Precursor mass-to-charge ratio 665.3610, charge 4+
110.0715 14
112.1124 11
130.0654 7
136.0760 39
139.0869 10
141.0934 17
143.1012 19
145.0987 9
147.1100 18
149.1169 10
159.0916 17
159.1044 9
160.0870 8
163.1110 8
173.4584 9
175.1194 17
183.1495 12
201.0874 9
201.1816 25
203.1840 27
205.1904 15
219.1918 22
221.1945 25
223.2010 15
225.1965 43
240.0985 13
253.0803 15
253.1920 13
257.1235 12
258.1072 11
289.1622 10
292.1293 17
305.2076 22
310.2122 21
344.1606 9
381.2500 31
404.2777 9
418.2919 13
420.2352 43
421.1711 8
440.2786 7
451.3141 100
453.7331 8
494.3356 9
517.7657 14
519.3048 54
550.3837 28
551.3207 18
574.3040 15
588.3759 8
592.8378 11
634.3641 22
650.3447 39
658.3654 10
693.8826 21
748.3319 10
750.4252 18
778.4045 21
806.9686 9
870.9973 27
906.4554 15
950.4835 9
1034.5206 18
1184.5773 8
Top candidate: (+304.21)-DVMQQQLAEYQELLDVK(+304.21)
Est. probability: 99%
PTMs: an iTRAQ 8-plex tag on the N-terminus and an iTRAQ 8-plex tag on K17 | Formula: C103[13C]14H192N28[15N]2O37S | Mass error: -1.8 ppm | Intensity explained: 31% | Backbone bonds with an ion: 8 of 16 | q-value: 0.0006
Ion assignments:
136.0760	immonium Y
420.2352	b(1)
421.1711	internal-EYQ
451.3141	y(1)
519.3048	b(2)
550.3837	y(2)
650.3447	b(3)
778.4045	b(4)
906.4554	b(5)
1034.5206	b(6)

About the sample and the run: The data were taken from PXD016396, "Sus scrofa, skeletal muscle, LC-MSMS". Origin (species): Sus scrofa domesticus. Sample conditions: run type: fraction series; strain: Duroc x Landrace x Large White crossbred; material: longissimus dorsi skeletal muscle; multiplexed diets: control (1.31% lysine), lysine deficiency (0.83% lysine), lysine rescue, pooled reference; fraction: 14. Proteins were proteolysed with trypsin. Instrument: Orbitrap Fusion (fragmentation by HCD).